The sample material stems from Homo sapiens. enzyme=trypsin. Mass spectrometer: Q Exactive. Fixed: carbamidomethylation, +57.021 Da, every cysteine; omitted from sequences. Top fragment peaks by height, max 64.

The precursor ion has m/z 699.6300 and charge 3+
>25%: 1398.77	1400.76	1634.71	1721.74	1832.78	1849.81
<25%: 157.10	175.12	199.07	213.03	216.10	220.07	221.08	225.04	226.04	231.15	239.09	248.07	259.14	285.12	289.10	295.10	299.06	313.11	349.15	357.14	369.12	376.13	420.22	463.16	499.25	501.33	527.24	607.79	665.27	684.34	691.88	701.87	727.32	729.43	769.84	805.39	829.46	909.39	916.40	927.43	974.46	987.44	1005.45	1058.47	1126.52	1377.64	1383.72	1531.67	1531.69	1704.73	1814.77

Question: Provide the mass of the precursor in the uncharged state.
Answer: The expression (m/z − 1.00728) × 3 evaluates to 2095.868 Da.

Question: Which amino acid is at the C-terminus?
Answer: Arginine, R.

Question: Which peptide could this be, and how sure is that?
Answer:
1. SCQSPCYRPAYGSTFCR (99%)

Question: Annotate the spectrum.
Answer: {"175.12": "y1", "727.32": "y6", "1058.47": "y9", "607.79": "y10^2+", "1377.64": "y11", "1634.71": "y13", "1721.74": "y14", "1849.81": "y15", "248.07": "b2", "376.13": "b3", "463.16": "b4", "1704.73": "y14-NH3", "1832.78": "y15-NH3", "916.40": "y15-H2O^2+", "220.07": "a2", "216.10": "int. QS", "289.10": "int. CQ"}